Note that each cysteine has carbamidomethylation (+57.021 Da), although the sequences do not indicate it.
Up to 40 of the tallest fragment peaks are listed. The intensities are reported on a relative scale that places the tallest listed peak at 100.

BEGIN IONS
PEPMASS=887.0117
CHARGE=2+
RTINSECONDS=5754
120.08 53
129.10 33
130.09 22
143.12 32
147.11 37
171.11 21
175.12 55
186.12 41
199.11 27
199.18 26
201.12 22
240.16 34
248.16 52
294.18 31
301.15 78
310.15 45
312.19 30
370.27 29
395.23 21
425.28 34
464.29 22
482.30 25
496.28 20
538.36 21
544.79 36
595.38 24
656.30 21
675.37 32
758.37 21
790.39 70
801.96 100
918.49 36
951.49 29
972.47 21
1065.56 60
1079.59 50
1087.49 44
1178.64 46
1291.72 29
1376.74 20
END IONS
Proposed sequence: GIPTLLLFKN[+0.9840]GEVAATK [0.98]
Theoretical neutral mass: 1772.0084 Da; Error: +0.3 ppm; Intensity explained: 63%; Bonds covered: 9 of 16; Precursor neutral mass: 1772.009 Da
Fragment matches:
120.08	Imm-F
129.10	y1-H2O
130.09	y1-NH3
143.12	a2
147.11	y1
171.11	b2
199.11	internal PT
248.16	y2
294.18	internal IPT-H2O
301.15	internal KN[+0.9840]G
312.19	internal IPT
425.28	internal IPTL
464.29	b5-H2O
482.30	b5
538.36	internal PTLLL
595.38	b6
675.37	y7
790.39	y8
801.96	y15²⁺
918.49	y9
1065.56	y10
1178.64	y11
1291.72	y12

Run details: Peptides were generated by digestion with trypsin. The instrument in this experiment was Q Exactive HF.